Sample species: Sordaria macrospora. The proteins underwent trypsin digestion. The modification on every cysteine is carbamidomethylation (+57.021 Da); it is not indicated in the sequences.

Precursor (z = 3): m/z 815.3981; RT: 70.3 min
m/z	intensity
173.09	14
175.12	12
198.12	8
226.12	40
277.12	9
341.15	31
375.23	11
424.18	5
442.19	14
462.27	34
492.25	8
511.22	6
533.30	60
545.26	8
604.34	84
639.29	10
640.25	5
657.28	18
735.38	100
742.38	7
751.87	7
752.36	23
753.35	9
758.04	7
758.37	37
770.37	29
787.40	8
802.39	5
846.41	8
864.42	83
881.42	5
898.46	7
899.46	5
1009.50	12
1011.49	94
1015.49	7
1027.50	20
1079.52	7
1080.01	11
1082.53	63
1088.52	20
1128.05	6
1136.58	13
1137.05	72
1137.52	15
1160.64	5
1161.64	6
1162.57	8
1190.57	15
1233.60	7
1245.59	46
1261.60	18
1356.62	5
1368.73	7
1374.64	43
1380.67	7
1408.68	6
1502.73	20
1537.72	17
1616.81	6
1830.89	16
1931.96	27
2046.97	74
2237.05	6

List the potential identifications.
ATPQDTSQLKEYAFEMAASSIR (prob. 99%)

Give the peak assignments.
{"175.12": "y1", "375.23": "y3", "462.27": "y4", "533.30": "y5", "604.34": "y6", "735.38": "y7", "864.42": "y8", "1011.49": "y9", "1082.53": "y10", "1245.59": "y11", "1374.64": "y12", "1502.73": "y13", "751.87": "y13^2", "1830.89": "y16", "1931.96": "y17", "2046.97": "y18", "758.04": "y20^3", "173.09": "b2", "846.41": "y8-H2O", "1356.62": "y12-H2O", "198.12": "internal-PQ-CO", "226.12": "internal-PQ", "277.12": "internal-FE", "341.15": "internal-PQD", "442.19": "internal-TPQD", "492.25": "internal-KEYA", "511.22": "internal-EYAF", "657.28": "internal-PQDTSQ"}